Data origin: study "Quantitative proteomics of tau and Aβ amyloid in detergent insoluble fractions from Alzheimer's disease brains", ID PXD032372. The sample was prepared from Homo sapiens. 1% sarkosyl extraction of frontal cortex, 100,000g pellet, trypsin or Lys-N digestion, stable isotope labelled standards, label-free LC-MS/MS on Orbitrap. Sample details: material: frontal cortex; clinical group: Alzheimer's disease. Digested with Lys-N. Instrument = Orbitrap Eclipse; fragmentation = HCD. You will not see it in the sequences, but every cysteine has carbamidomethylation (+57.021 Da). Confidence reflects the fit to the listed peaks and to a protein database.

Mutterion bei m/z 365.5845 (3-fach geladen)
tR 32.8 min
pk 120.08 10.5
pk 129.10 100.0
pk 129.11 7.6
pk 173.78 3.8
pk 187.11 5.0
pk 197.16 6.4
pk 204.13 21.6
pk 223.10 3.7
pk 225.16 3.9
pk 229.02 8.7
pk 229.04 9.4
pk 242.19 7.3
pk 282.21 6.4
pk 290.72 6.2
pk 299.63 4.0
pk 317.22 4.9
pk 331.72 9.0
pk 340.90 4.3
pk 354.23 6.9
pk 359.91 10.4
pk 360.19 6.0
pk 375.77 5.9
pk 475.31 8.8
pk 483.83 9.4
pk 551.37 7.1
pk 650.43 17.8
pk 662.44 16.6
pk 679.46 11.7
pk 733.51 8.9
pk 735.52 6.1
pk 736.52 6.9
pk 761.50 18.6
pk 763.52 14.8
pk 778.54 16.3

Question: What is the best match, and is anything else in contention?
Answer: KLRPIAVIKG
Estimated confidence: 0.99
Also possible: n/a

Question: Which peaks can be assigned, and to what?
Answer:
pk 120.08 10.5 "n/a"
pk 129.10 100.0 "n/a"
pk 129.11 7.6 "Imm-R"
pk 173.78 3.8 "n/a"
pk 187.11 5.0 "y2-NH3"
pk 197.16 6.4 "n/a"
pk 204.13 21.6 "y2"
pk 223.10 3.7 "n/a"
pk 225.16 3.9 "b2-NH3"
pk 229.02 8.7 "n/a"
pk 229.04 9.4 "n/a"
pk 242.19 7.3 "b2"
pk 282.21 6.4 "n/a"
pk 290.72 6.2 "n/a"
pk 299.63 4.0 "n/a"
pk 317.22 4.9 "y3"
pk 331.72 9.0 "b6-NH3²⁺"
pk 340.90 4.3 "n/a"
pk 354.23 6.9 "n/a"
pk 359.91 10.4 "p-NH3³⁺"
pk 360.19 6.0 "n/a"
pk 375.77 5.9 "n/a"
pk 475.31 8.8 "y9-NH3²⁺"
pk 483.83 9.4 "y9²⁺"
pk 551.37 7.1 "n/a"
pk 650.43 17.8 "n/a"
pk 662.44 16.6 "b6-NH3"
pk 679.46 11.7 "b6"
pk 733.51 8.9 "n/a"
pk 735.52 6.1 "n/a"
pk 736.52 6.9 "n/a"
pk 761.50 18.6 "b7-NH3"
pk 763.52 14.8 "n/a"
pk 778.54 16.3 "b7"

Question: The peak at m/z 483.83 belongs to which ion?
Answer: The ion observed at m/z 483.83 is y9²⁺. It represents the last 9 residues (LRPIAVIKG), charge 2+.